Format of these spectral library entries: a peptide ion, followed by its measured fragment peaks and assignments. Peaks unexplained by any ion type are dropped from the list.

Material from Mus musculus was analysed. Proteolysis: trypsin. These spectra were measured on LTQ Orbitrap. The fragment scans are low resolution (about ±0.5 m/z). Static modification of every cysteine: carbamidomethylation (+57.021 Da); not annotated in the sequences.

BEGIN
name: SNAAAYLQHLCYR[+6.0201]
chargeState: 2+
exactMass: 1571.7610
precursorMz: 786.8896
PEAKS
* 344.23; 14 y2 or b4
* 504.09; 54 y3
* 505.17; 11 y3 isotope
* 615.47; 13 y9²⁺ or b11²⁺
* 617.32; 35 y4
* 674.25; 12 b7-NH3
* 743.38; 100 y12²⁺
* 754.28; 60 y5
* 777.44; 46 parent-H2O²⁺
* 882.31; 55 y6
* 883.22; 19 y6 isotope
* 956.22; 12 b9
* 995.39; 48 y7
* 996.38; 22 y7 isotope
* 1052.43; 12 b10-NH3
* 1158.46; 40 y8
* 1159.48; 23 y8 isotope
* 1229.39; 28 b11 or y9
END
Assignment confidence: 0.99